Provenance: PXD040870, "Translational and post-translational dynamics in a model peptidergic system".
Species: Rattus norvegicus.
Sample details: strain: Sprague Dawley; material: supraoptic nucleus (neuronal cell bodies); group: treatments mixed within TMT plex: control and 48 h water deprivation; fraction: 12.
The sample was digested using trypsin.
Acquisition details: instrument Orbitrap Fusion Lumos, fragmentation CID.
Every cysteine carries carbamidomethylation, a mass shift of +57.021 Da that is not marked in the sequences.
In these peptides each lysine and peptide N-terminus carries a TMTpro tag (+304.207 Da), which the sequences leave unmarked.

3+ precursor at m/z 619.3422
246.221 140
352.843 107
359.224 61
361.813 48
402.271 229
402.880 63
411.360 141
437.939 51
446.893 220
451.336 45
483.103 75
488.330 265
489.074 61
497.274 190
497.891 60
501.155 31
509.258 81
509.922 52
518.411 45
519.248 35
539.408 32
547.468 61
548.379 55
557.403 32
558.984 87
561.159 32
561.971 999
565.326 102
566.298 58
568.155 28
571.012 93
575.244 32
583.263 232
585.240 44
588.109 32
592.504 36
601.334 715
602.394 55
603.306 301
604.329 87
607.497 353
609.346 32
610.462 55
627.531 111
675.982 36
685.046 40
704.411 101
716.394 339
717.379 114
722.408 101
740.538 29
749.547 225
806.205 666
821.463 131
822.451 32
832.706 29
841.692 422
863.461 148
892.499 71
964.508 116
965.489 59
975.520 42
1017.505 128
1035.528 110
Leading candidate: TSQTVATFLDELAR
Probability correct: 0.90
Molecular formula: C75[13C]7H135N19[15N]2O27
Calculated monoisotopic mass: 1855.0012 Da
Precursor error: +1.9 ppm
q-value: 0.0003
Protein match: Thimet oligopeptidase (Thop1, P24155)
Protein positions: 287-300
Species: Rattus norvegicus
Order not shown by the fragments: T1-T4, D10-R14
Interpreted peaks: 509.26: y9-18^2, 603.31: y5, 604.33: b3-17, 716.39: y6, 717.38: y13-17^2, 722.41: b4, 821.46: b5, 863.46: y7, 892.50: b6, 964.51: y8, 975.52: b7-18, 1035.53: y9